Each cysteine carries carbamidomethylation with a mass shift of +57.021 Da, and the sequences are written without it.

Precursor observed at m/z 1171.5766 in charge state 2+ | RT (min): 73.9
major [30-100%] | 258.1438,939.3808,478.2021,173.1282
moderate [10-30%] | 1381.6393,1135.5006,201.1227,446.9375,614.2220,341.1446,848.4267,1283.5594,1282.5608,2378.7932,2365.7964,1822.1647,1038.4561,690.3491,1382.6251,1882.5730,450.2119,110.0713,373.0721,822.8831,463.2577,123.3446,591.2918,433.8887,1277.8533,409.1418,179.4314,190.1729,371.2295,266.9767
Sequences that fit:
* GKSDEAPPEHSFVLKEPEMSK (90%)
Mods: none | Calculated monoisotopic mass: 2341.1260 Da | Precursor error: +5.4 ppm | Matched intensity: 19% | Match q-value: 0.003 | From protein: Protein phosphatase Slingshot homolog 2 (SSH2, Q76I76) | Location: 912-932 | Species: Homo sapiens | Precursor neutral mass: 2341.139 Da | Residues the ladder does not order: G1-S11, K15-E16, P17-K21
Peaks accounted for: y(5) = 591.2918 | y(7) +KE = 848.4267 | b(11) = 1135.5006 | b(12) +F = 1282.5608 | b(13) +V = 1381.6393 | imm H = 110.0713 | b(12) 13C = 1283.5594

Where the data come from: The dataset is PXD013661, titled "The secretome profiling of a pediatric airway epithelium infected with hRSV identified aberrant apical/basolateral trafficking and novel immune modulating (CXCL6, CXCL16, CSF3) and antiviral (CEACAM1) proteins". This one is from Homo sapiens. TCA/acetone precipitation, RapiGest, reduction/alkylation, trypsin digestion, C18 stage-tip desalting; nanoLC (C18, 90 min gradient) on Q Exactive, data-dependent HCD, label-free. The sample: material: well-differentiated pediatric bronchial epithelial cell culture secretome; time: 96 hours post-infection. The proteins underwent trypsin digestion. For these measurements the instrument was Q Exactive and fragmentation was done by HCD.